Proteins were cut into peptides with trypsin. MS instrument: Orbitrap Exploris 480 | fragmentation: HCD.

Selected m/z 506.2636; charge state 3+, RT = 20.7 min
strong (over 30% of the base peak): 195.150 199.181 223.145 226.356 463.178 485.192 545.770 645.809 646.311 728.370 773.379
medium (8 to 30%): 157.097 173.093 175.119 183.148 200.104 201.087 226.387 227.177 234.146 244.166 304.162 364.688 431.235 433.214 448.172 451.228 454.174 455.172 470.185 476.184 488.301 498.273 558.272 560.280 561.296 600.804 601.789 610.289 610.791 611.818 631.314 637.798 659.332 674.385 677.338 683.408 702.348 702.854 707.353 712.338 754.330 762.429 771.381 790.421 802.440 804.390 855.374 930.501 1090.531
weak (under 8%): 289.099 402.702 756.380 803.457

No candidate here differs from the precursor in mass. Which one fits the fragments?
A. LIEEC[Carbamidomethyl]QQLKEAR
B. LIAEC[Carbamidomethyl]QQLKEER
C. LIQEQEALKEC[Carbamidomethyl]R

B = LIAEC[Carbamidomethyl]QQLKEER. Matched b and y ions stand at 4 for A, 12 for B and 4 for C.

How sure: 99%
Assignments: a(2) = 199.181; y(10)(2+)+i = 646.311; y(10)(2+) = 645.809; y(8)(2+) = 545.770; y(1) = 175.119; y(2) = 304.162; b(2) = 227.177; y(4) = 561.296; y(5) = 674.385; y(6) = 802.440; y(7) = 930.501; y(11)(2+)+i = 702.854; y(9)(2+)+i = 610.791; y(11)(2+) = 702.348; y(8) = 1090.531; y(9)(2+) = 610.289